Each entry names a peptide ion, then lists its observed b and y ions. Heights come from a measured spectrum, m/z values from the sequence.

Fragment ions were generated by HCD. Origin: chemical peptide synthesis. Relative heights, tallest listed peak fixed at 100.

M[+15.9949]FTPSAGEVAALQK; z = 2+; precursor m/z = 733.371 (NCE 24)
(147.113 1) "y1"
(275.171 3) "y2"
(295.111 57) "b2"
(388.255 3) "y3"
(396.159 45) "b3"
(459.293 3) "y4"
(530.330 4) "y5"
(535.796 11) "y11++"
(586.320 13) "y12++"
(629.398 3) "y6"
(651.281 2) "b6"
(758.441 1) "y7"
(815.462 10) "y8"
(886.499 5) "y9"
(973.531 4) "y10"
(1070.584 100) "y11"
(1078.487 1) "b11"
(1171.632 15) "y12"
(1318.700 1) "y13"

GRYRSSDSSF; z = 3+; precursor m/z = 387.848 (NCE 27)
(166.086 67) "y1"
(189.100 2) "b3++"
(214.130 1) "b2"
(253.118 5) "y2"
(267.151 2) "b4++"
(310.667 1) "b5++"
(354.183 3) "b6++"
(411.696 92) "b7++"
(455.212 53) "b8++"
(474.707 7) "y8++"
(498.728 100) "b9++"

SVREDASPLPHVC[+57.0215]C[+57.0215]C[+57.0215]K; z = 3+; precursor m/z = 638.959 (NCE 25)
(147.113 2) "y1"
(307.143 2) "y2"
(373.177 2) "b7++"
(421.704 18) "b8++"
(432.170 5) "y6++"
(478.246 6) "b9++"
(480.696 100) "y7++"
(526.772 1) "b10++"
(585.764 9) "y9++"
(587.278 7) "b5"
(595.302 16) "b11++"
(627.205 9) "y4"
(644.836 6) "b12++"
(658.315 2) "b6"
(664.799 14) "y11++"
(724.851 2) "b13++"
(726.273 13) "y5"
(745.348 29) "b7"
(804.867 3) "b14++"
(863.332 10) "y6"
(884.882 6) "b15++"
(955.484 57) "b9"
(960.385 45) "y7"
(1073.469 2) "y8"

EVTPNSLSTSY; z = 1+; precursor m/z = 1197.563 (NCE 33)
(182.081 9) "y1"
(229.118 26) "b2"
(269.113 37) "y2"
(330.166 38) "b3"
(370.161 14) "y3"
(457.193 12) "y4"
(541.262 56) "b5"
(570.277 5) "y5"
(628.294 28) "b6"
(657.309 9) "y6"
(741.378 26) "b7"
(828.410 11) "b8"
(868.405 100) "y8"
(969.452 17) "y9"

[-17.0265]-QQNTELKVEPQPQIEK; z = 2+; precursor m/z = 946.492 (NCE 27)
(147.113 16) "y1"
(240.098 4) "b2"
(276.155 30) "y2"
(354.141 15) "b3"
(389.239 25) "y3"
(455.188 32) "b4"
(517.298 4) "y4"
(584.231 49) "b5"
(598.338 9) "y10++"
(614.351 100) "y5"
(654.880 17) "y11++"
(697.315 24) "b6"
(719.401 4) "y12++"
(742.409 2) "y6"
(769.925 10) "y13++"
(808.918 6) "b14++"
(825.410 3) "b7"
(826.946 10) "y14++"
(839.462 98) "y7"
(924.479 69) "b8"
(968.505 61) "y8"
(1053.521 80) "b9"
(1067.573 58) "y9"
(1150.574 3) "b10"
(1195.668 51) "y10"
(1278.632 65) "b11"
(1308.752 24) "y11"
(1437.795 5) "y12"
(1503.744 11) "b13"
(1616.828 12) "b14"
(1745.870 6) "b15"

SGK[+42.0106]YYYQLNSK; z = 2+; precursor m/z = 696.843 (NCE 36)
(145.061 4) "b2"
(147.113 5) "y1"
(234.145 13) "y2"
(315.166 100) "b3"
(348.188 25) "y3"
(461.272 23) "y4"
(478.230 5) "b4"
(589.330 9) "y5"
(641.293 2) "b5"
(752.394 17) "y6"
(915.457 17) "y7"
(1078.520 13) "y8"

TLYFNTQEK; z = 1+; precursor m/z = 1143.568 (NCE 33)
(215.139 78) "b2"
(276.155 34) "y2"
(378.202 77) "b3"
(404.214 30) "y3"
(505.262 100) "y4"
(525.271 23) "b4"
(619.305 71) "y5"
(766.373 60) "y6"
(929.436 54) "y7"

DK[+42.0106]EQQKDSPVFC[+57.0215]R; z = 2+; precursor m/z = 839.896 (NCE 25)
(175.119 6) "y1"
(286.140 19) "b2"
(335.150 6) "y2"
(415.182 23) "b3"
(482.218 14) "y3"
(543.241 15) "b4"
(632.809 17) "y10++"
(671.299 12) "b5"
(678.339 30) "y5"
(697.330 33) "y11++"
(765.371 71) "y6"
(782.383 100) "y12++"
(799.394 10) "b6"
(880.398 50) "y7"
(914.421 35) "b7"
(1001.453 16) "b8"
(1008.493 30) "y8"
(1136.552 25) "y9"
(1197.575 5) "b10"
(1264.610 12) "y10"
(1393.653 10) "y11"

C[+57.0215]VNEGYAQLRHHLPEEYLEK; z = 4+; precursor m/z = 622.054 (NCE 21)
(260.106 25) "b2"
(454.224 38) "y7++"
(526.925 62) "b13+++"
(661.674 12) "y16+++"
(733.341 12) "b12++"
(742.703 100) "y18+++"
(789.883 25) "b13++"
(907.441 38) "y7"

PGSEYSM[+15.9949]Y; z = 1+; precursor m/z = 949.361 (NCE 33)
(155.081 14) "b2"
(182.081 6) "y1"
(242.114 42) "b3"
(329.117 24) "y2"
(371.156 100) "b4"
(416.149 20) "y3"
(534.219 51) "b5"
(579.212 7) "y4"
(621.251 30) "b6"
(768.287 7) "b7"

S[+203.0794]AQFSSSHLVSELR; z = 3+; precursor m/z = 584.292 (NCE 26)
(175.119 12) "y1"
(288.203 35) "y2"
(417.246 9) "y3"
(504.278 46) "y4"
(557.796 52) "y10++"
(603.346 34) "y5"
(631.330 100) "y11++"
(695.360 72) "y12++"
(716.430 15) "y6"
(730.878 9) "y13++"
(853.489 12) "y7"
(940.521 13) "y8"
(1027.553 14) "y9"
(1114.585 44) "y10"
(1261.654 44) "y11"

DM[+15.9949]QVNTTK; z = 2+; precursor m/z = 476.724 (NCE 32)
(147.113 43) "y1"
(248.160 40) "y2"
(263.070 57) "b2"
(349.208 30) "y3"
(391.128 26) "b3"
(419.210 8) "y7++"
(463.251 69) "y4"
(490.197 11) "b4"
(562.320 82) "y5"
(690.378 100) "y6"

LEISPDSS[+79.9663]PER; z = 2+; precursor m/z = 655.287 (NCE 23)
(175.119 3) "y1"
(243.134 91) "b2"
(356.218 30) "b3"
(401.214 7) "y3"
(434.166 35) "y7++"
(443.250 30) "b4"
(477.682 13) "y8++"
(534.224 32) "y9++"
(568.213 3) "y4"
(598.745 7) "y10++"
(770.272 5) "y6"
(867.324 100) "y7"
(954.356 75) "y8"
(1067.441 63) "y9"
(1196.483 2) "y10"